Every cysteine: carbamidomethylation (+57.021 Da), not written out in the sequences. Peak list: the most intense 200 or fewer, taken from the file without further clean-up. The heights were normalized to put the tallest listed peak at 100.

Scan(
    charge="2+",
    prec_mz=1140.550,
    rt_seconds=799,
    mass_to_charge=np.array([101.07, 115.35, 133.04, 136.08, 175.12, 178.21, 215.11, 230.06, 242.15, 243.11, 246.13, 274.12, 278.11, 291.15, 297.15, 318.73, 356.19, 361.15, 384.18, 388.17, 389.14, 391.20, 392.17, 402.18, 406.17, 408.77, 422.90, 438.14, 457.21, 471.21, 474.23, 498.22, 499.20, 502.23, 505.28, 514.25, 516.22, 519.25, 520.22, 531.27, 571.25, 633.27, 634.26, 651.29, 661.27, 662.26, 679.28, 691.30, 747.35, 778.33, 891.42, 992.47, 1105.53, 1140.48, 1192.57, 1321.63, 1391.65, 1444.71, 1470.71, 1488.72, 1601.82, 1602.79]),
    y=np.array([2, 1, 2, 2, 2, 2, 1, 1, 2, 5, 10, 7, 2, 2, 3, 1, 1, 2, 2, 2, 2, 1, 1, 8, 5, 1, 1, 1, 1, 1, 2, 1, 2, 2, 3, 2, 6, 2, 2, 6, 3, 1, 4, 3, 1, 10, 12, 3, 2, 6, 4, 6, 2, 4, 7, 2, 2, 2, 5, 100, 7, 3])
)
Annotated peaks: y_1 (175.12), y_4 (531.27), y_5 (691.30), y_6 (778.33), y_7 (891.42), y_8 (992.47), y_9 (1105.53), y_10 (1192.57), y_13 (1488.72), y_14 (1601.82), b_2 (274.12), b_3 (402.18), b_4 (516.22), b_5 (679.28), y_4-NH3 (514.25), y_13-H2O (1470.71), b_4-H2O (498.22), b_4-NH3 (499.20), b_5-H2O (661.27), b_5-NH3 (662.26), a_1 (133.04), a_2 (246.13), a_5 (651.29), internal QN-CO (215.11), internal LQ (242.15), internal QN (243.11), internal NY (278.11), internal PAQ (297.15), internal LQN (356.19), internal QNY (406.17), internal LQNY (519.25), Q immonium (101.07), Y immonium (136.08)
Putative peptide: CLQNYIPAQSLTLSCPVCR [99%]
Chemical formula: C96H158N28O30S3; Stretches of unproven order: C1-L2, P7-Q9, P16-C18

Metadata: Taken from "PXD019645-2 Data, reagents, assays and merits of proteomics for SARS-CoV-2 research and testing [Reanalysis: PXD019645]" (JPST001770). Digestion protease: trypsin. The spectra were recorded on Orbitrap Fusion Lumos.